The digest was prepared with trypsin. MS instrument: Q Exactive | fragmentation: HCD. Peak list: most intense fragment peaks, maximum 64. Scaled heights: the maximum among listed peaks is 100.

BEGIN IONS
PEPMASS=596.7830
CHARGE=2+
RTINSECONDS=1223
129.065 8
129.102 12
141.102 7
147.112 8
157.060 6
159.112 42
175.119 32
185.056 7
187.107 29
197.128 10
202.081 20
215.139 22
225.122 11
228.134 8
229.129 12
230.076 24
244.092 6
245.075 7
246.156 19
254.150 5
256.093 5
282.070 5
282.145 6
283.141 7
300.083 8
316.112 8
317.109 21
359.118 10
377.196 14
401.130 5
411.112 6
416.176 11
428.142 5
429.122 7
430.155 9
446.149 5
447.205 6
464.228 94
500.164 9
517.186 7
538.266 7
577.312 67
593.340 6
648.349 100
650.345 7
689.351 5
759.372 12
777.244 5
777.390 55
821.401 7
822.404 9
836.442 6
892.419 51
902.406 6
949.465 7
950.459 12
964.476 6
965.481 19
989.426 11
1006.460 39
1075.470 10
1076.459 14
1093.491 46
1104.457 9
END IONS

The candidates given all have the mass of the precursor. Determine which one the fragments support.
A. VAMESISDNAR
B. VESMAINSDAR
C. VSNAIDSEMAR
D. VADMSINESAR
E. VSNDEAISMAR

E.

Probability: 0.99
Marked peaks:
* 175.119 = y1
* 246.156 = y2
* 377.196 = y3
* 464.228 = y4
* 577.312 = y5
* 648.349 = y6
* 777.390 = y7
* 892.419 = y8
* 1006.460 = y9
* 1093.491 = y10
* 187.107 = b2
* 416.176 = b4
* 229.129 = y2-NH3
* 447.205 = y4-NH3
* 989.426 = y9-NH3
* 1076.459 = y10-NH3
* 283.141 = b3-H2O
* 159.112 = a2
* 202.081 = internal-SN
* 230.076 = internal-ND
* 245.075 = internal-DE
* 316.112 = internal-DEA
* 317.109 = internal-SND
* 359.118 = internal-NDE
* 430.155 = internal-NDEA
* 446.149 = internal-SNDE